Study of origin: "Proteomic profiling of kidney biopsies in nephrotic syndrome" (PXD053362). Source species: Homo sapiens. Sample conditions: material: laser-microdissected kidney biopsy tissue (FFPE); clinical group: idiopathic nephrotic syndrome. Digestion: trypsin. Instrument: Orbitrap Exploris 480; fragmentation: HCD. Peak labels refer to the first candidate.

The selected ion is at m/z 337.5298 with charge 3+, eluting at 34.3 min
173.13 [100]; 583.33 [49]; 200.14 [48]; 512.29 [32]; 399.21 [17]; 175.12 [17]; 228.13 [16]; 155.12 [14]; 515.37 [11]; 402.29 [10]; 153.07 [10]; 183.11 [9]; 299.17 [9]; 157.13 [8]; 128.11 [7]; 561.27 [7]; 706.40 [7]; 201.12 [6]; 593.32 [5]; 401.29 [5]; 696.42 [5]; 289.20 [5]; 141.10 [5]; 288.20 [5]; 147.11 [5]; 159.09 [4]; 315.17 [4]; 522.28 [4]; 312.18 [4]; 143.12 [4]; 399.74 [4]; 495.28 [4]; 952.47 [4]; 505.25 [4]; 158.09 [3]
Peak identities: {"y1 +R": 175.12, "y2 +H": 312.18, "y3 +S": 399.21, "y4 +L": 512.29, "y5 +A": 583.33, "y6 +L": 696.42, "b2 +SI": 201.12, "b3 +N": 315.17, "y1-NH3": 158.09, "b2-H2O": 183.11, "a2": 173.13, "int(IN-CO)": 200.14, "int(IN)": 228.13, "int(NLA)": 299.17}
Top candidate: SINLALSHR
Match confidence: confident
Modifications: none
Monoisotopic mass: 1009.5669 Da
Precursor mass error: +0.7 ppm
Matched intensity: 71%
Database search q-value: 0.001
Taxon: Homo sapiens
Observed mass: 1009.568 Da